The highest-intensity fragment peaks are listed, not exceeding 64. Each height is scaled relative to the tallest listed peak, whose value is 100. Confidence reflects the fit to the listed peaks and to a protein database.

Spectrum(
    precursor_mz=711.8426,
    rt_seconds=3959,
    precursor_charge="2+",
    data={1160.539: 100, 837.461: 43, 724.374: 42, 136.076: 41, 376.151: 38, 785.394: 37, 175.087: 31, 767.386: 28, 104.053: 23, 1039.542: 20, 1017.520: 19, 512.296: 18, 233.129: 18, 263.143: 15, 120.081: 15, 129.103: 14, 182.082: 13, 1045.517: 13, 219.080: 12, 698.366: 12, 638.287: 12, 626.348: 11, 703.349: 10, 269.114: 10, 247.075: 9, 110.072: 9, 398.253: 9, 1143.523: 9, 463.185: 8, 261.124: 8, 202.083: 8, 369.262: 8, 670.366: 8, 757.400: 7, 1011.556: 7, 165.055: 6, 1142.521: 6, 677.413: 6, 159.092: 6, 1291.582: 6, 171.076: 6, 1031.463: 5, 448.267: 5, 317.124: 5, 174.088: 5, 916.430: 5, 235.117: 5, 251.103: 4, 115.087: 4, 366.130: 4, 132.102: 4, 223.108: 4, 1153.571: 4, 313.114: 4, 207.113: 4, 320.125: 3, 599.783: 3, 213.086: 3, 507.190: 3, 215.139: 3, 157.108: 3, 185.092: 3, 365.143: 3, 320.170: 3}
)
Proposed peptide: RYKSYSPYDML
Certainty: 99%
PTMs: none
Elemental formula: C65H95N15O19S
Share of listed intensity explained: 49%
Cleavages seen: 7 of 10
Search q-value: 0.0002
Precursor neutral mass: 1421.671 Da
Annotated peaks: y1 132.10 | y2 263.14 | y5 638.29 | b2 320.17 | b3 448.27 | b5 698.37 | b6 785.39 | b8 1045.52 | b9 1160.54 | b10 1291.58 | b6-H2O 767.39 | b9-H2O 1142.52 | b9-NH3 1143.52 | a5 670.37 | a6 757.40 | a8 1017.52 | int PYD 376.15 | int SPYD 463.19 | int PYDM 507.19 | imm(M) 104.05 | imm(Y) 136.08

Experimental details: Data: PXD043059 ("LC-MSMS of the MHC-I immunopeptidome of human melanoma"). The sample derives from Homo sapiens. Experimental condition: extract: MHC class I immunoprecipitated peptides. Protease digestion: not performed. Acquisition instrument: orbitrap.